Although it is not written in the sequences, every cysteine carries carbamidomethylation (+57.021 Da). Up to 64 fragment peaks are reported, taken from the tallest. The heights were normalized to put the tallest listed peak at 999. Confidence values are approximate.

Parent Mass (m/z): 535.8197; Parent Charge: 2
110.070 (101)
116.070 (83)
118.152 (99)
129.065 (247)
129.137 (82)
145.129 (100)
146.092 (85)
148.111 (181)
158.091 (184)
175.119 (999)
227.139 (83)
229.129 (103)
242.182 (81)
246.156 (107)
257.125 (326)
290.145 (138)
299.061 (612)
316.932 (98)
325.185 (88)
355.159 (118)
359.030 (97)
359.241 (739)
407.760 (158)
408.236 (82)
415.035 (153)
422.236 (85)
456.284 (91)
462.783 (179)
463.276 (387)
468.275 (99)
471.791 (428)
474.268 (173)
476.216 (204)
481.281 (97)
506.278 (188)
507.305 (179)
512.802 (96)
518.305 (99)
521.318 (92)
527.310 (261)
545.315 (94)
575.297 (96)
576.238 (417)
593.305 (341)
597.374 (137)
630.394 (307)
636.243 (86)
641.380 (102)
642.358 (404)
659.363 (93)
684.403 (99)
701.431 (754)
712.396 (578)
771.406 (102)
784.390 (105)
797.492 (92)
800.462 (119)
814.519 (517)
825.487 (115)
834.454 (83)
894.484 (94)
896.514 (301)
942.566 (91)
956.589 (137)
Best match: GAQLAK[+28.0313]DIAR
Confidence: 0.90
PTMs: dimethylation on K6; Formula: C46H83N15O14; Intensity explained: 58%; Protein's organism: Mus musculus; Residues whose order the peaks leave open: none
Peaks accounted for: [(129.065, "b2"), (158.091, "y1-NH3"), (175.119, "y1"), (229.129, "a3"), (246.156, "y2"), (257.125, "b3"), (359.241, "y3"), (407.760, "y7(2+)"), (456.284, "int(LAK[+28.0313]D)"), (462.783, "y8-H2O(2+)"), (463.276, "y8-NH3(2+)"), (471.791, "y8(2+)"), (474.268, "y4"), (507.305, "y9(2+)"), (527.310, "precursor-NH3(2+)"), (597.374, "b6"), (630.394, "y5"), (684.403, "y6-NH3"), (701.431, "y6"), (712.396, "b7"), (797.492, "y7-NH3"), (814.519, "y7"), (825.487, "b8"), (896.514, "b9"), (942.566, "y8")]

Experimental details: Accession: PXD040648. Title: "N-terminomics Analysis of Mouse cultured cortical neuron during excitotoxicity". This one is from Mus musculus. Proteins were proteolysed with trypsin. Which instrument and fragmentation? LTQ Orbitrap and HCD.